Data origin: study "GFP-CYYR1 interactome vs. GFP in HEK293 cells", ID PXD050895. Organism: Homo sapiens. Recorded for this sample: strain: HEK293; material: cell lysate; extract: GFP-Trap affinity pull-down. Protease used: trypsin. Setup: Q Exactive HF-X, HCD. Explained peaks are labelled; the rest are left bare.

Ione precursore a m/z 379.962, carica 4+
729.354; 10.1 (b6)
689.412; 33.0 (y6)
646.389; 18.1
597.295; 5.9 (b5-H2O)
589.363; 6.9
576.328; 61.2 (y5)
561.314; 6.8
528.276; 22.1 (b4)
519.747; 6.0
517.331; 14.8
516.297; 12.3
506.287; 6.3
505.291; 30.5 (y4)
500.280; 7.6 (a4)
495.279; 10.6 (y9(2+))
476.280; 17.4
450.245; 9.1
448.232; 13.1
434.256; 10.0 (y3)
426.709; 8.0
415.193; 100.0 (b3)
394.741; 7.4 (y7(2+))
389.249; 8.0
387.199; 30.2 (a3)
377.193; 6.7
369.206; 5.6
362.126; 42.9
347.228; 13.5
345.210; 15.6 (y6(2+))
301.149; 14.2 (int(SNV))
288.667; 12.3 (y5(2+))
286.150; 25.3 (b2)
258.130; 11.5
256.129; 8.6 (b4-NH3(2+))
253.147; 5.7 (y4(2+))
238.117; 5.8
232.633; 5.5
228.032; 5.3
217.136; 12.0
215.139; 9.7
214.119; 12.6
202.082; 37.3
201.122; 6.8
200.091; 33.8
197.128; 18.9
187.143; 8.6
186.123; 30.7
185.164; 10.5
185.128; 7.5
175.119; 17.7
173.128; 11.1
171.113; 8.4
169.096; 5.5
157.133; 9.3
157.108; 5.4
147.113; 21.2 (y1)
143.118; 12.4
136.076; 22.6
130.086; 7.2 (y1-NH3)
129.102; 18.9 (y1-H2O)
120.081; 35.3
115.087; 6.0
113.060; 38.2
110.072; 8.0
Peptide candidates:
  REELSNVLAAMRK (prob. 99%)
Modifications: none; Formula: C63H113N21O20S; Calculated mass: 1515.8191 Da; Matched intensity: 44%; Bond coverage: 9 of 12; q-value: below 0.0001; Taxon: Homo sapiens; Precursor neutral mass: 1515.819 Da